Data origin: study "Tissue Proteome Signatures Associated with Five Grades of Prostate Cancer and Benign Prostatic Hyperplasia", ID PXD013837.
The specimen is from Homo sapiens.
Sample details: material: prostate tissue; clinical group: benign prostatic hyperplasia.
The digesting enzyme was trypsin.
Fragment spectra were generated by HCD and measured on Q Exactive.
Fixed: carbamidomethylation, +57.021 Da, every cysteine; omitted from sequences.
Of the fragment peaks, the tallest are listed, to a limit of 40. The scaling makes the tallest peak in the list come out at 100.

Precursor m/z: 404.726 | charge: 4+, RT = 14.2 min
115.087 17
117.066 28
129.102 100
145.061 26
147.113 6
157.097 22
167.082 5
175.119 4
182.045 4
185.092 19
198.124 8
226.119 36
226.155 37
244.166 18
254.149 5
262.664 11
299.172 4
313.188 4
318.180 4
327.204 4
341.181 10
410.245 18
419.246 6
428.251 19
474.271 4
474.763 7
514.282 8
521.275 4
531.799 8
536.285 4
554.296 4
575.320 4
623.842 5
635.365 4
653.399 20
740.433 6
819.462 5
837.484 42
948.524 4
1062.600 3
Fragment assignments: 147.113: y1 +K; 244.166: y2 +P; 428.251: y4 +PS; 653.399: y6 +PK; 327.204: y6++; 740.433: y7 +S; 837.484: y8 +P; 419.246: y8++; 1062.600: y10 +PQ; 531.799: y10++; 575.320: y11++ +S; 623.842: y12++ +P; 145.061: b2 +GS; 554.296: b6; 129.102: y1-H2O; 226.155: y2-H2O; 313.188: y3-H2O; 157.097: y3-H2O++; 410.245: y4-H2O; 948.524: y9-NH3; 474.271: y9-H2O++; 474.763: y9-NH3++; 536.285: b6-H2O; 117.066: a2; 167.082: internal SP-H2O; 185.092: internal SP; 198.124: internal PQ-CO; 226.119: internal PQ
Peptide: GSPKPSPQPSPKPSPK (high, 99%)
Protein: Leiomodin-1 (LMOD1, P29536) | Organism: Homo sapiens | Residues the ladder does not order: G1-S2, P3-K4, P7-Q8, P11-K12, P13-S14